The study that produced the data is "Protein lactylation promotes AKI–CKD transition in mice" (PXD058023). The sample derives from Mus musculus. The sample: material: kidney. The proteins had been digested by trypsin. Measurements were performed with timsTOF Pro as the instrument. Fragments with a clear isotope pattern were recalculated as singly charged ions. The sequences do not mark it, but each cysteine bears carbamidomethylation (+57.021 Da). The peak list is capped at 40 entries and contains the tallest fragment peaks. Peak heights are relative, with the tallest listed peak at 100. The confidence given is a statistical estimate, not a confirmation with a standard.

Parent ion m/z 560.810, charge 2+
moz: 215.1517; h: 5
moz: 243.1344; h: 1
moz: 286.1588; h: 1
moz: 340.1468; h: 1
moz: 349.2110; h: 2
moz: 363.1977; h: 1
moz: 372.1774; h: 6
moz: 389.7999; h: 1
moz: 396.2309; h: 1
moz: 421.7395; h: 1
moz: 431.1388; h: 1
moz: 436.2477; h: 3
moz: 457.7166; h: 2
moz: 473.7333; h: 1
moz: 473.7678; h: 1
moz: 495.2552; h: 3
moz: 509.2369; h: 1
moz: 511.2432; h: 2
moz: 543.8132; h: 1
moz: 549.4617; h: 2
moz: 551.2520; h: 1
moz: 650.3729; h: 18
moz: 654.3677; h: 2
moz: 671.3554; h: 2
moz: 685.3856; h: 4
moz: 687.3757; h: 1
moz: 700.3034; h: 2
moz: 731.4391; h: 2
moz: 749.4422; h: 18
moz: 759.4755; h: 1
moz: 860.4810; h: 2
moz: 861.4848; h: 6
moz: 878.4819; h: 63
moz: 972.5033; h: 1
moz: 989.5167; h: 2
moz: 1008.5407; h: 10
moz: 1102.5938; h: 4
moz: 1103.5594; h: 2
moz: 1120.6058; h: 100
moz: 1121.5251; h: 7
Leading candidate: IEEVK[+86.0368]STTK
Chance of being right: 90%
Intensity explained: 78%; Bonds covered: 5 of 8; Protein's organism: Mus musculus; Order taken from the database: I1-E2, T7-K9
Interpreted peaks:
moz: 215.1517; h: 5; annotation: ?
moz: 243.1344; h: 1; annotation: b2
moz: 286.1588; h: 1; annotation: ?
moz: 340.1468; h: 1; annotation: ?
moz: 349.2110; h: 2; annotation: y3
moz: 363.1977; h: 1; annotation: ?
moz: 372.1774; h: 6; annotation: b3
moz: 389.7999; h: 1; annotation: ?
moz: 396.2309; h: 1; annotation: ?
moz: 421.7395; h: 1; annotation: ?
moz: 431.1388; h: 1; annotation: ?
moz: 436.2477; h: 3; annotation: y4
moz: 457.7166; h: 2; annotation: ?
moz: 473.7333; h: 1; annotation: ?
moz: 473.7678; h: 1; annotation: ?
moz: 495.2552; h: 3; annotation: y8-H2O 2+
moz: 509.2369; h: 1; annotation: ?
moz: 511.2432; h: 2; annotation: ?
moz: 543.8132; h: 1; annotation: ?
moz: 549.4617; h: 2; annotation: ?
moz: 551.2520; h: 1; annotation: ?
moz: 650.3729; h: 18; annotation: y5
moz: 654.3677; h: 2; annotation: ?
moz: 671.3554; h: 2; annotation: ?
moz: 685.3856; h: 4; annotation: b5
moz: 687.3757; h: 1; annotation: ?
moz: 700.3034; h: 2; annotation: ?
moz: 731.4391; h: 2; annotation: y6-H2O
moz: 749.4422; h: 18; annotation: y6
moz: 759.4755; h: 1; annotation: ?
moz: 860.4810; h: 2; annotation: y7-H2O
moz: 861.4848; h: 6; annotation: ?
moz: 878.4819; h: 63; annotation: y7
moz: 972.5033; h: 1; annotation: ?
moz: 989.5167; h: 2; annotation: y8-H2O
moz: 1008.5407; h: 10; annotation: ?
moz: 1102.5938; h: 4; annotation: ?
moz: 1103.5594; h: 2; annotation: ?
moz: 1120.6058; h: 100; annotation: prec
moz: 1121.5251; h: 7; annotation: ?